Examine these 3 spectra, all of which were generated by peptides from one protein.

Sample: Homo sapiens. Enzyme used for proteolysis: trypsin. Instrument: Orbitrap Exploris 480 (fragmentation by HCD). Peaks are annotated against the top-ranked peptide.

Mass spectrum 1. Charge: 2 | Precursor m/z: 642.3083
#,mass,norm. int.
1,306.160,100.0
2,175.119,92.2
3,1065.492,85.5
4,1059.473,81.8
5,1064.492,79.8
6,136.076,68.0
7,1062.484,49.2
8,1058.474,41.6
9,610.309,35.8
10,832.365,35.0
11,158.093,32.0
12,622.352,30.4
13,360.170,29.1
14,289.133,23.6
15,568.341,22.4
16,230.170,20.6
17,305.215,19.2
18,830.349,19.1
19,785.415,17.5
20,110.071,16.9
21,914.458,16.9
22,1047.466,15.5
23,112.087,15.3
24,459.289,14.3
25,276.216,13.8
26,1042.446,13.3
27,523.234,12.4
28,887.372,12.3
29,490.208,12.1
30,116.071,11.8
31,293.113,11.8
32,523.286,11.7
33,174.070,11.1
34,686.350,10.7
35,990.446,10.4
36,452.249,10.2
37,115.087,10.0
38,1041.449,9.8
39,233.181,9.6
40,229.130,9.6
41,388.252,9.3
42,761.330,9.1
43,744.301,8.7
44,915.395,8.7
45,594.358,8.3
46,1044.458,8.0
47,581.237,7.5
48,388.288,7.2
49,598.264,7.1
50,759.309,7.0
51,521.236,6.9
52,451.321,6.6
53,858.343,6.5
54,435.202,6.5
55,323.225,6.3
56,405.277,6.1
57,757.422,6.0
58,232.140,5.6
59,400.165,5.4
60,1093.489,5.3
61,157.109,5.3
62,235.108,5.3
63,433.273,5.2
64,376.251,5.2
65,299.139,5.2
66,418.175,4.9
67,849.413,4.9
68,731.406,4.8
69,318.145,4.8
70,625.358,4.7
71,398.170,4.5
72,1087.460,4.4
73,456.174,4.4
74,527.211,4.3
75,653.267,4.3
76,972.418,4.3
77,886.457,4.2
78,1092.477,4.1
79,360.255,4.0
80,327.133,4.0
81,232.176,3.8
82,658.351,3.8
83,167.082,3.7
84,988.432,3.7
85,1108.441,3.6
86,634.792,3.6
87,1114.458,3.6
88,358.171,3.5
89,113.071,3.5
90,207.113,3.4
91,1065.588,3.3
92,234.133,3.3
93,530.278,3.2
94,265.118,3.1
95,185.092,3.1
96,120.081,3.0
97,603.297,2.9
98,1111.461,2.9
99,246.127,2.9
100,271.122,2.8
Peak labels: {"175.12": "y1 +R", "306.16": "y2 +M", "435.20": "y3 +E", "598.26": "y4 +Y", "761.33": "y5 +Y", "832.37": "y6 +A", "452.25": "b1 +[+304.2071]-M[+15.9949]", "523.29": "b2 +A", "686.35": "b3 +Y", "849.41": "b4 +Y", "157.11": "y1-H2O", "158.09": "y1-NH3", "289.13": "y2-NH3", "418.18": "y3-NH3", "581.24": "y4-NH3", "744.30": "y5-NH3", "459.29": "b2-CH4SO", "622.35": "b3-CH4SO", "785.42": "b4-CH4SO", "914.46": "b5-CH4SO", "658.35": "a3", "610.31": "prec-CH4SO 2+", "398.17": "int. AYY", "456.17": "int. YYE", "527.21": "int. AYYE", "112.09": "Imm-R-NH3", "136.08": "Imm-Y", "305.22": "cleaved tag"}
Putative peptide: [+304.2071]-M[+15.9949]AYYEMR
Estimated confidence: 99%

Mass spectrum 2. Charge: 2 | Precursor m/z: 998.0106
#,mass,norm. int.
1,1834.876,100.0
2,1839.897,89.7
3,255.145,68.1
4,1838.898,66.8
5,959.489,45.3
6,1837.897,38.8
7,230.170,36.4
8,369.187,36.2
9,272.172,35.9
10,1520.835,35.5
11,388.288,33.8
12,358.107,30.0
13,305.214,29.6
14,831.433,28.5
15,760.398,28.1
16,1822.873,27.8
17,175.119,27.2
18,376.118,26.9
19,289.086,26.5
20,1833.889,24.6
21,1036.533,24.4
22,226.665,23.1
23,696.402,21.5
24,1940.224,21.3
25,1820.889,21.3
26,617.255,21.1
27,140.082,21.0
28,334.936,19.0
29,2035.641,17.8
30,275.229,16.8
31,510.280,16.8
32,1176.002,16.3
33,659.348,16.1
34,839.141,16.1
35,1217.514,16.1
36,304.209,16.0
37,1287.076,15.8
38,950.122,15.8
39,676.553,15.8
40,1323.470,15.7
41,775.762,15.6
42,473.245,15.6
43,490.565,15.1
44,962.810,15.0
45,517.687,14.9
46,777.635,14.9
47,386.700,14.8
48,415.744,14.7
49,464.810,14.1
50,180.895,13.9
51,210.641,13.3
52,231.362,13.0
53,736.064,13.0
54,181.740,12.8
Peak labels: {"175.12": "y1 +R", "272.17": "y2 +P", "473.25": "y4 +SN", "659.35": "y6 +SV", "760.40": "y7 +T", "831.43": "y8 +A", "959.49": "y10 +GA", "696.40": "y11 2+ +K[+304.2071]", "1520.84": "y12 +E", "289.09": "b2 +[+42.0106]-MD", "376.12": "b3 +S", "1036.53": "b6 +VEK[+304.2071]", "1820.89": "b15", "255.15": "y2-NH3", "369.19": "y3-NH3", "358.11": "b3-H2O", "305.21": "cleaved tag"}
Putative peptide: [+42.0106]-MDSVEK[+304.2071]GAATSVSNPR
Estimated confidence: 99%

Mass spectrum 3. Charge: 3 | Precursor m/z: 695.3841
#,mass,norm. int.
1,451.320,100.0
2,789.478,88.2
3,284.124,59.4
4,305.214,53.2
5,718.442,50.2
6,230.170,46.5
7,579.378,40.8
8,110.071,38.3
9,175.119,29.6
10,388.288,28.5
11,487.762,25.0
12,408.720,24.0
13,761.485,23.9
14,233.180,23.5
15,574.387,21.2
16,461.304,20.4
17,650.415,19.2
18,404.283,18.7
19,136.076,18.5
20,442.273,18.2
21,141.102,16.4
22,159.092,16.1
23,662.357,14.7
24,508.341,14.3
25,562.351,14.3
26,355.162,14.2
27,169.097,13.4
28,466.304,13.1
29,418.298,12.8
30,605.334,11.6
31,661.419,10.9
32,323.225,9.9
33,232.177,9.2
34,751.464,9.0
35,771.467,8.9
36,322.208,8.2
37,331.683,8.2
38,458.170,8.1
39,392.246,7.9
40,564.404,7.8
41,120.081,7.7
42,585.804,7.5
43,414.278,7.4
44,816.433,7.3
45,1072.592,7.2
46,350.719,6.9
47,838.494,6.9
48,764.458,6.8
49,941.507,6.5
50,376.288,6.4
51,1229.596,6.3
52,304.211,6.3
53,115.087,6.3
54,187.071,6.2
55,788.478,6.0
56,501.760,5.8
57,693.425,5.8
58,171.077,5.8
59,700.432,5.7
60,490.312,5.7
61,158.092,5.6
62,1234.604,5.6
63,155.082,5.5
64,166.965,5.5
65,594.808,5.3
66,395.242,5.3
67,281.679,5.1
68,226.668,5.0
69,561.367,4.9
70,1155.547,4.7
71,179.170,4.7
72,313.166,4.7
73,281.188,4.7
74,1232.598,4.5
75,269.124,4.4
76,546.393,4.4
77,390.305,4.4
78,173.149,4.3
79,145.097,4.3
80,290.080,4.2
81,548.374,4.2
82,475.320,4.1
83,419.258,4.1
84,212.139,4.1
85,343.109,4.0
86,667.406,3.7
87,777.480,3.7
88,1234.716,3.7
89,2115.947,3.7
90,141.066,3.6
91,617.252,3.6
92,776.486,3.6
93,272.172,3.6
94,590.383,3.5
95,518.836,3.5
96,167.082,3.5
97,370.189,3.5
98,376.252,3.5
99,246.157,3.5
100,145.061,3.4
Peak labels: {"451.32": "y1 +K[+304.2071]", "579.38": "y2 +Q", "650.42": "y3 +A", "751.46": "y4 +T", "838.49": "y5 +S", "941.51": "y6 +C", "404.28": "b1 +[+304.2071]-V", "461.30": "b2 +G", "574.39": "b3 +L", "661.42": "b4 +S", "718.44": "b5 +G", "789.48": "b6 +A", "1072.59": "b9 +PAD", "561.37": "y2-H2O", "562.35": "y2-NH3", "281.68": "y2-NH3 2+", "700.43": "b5-H2O", "771.47": "b6-H2O", "376.29": "a1", "546.39": "a3", "761.49": "a6", "284.12": "int. PAD", "290.08": "int. DAC", "355.16": "int. APAD", "458.17": "int. PADAC", "305.21": "cleaved tag"}
Putative peptide: [+304.2071]-VGLSGAPADACSTAQK[+304.2071]
Estimated confidence: 99%

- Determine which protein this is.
  N-acylneuraminate cytidylyltransferase (CMAS, Q8NFW8).

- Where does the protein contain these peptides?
  MDSVEKGAATSVSNPR (1-16), MAYYEMR (235-241), VGLSGAPADACSTAQK (384-399).

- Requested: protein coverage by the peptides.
  That is 39 of 434 residues, so 9%.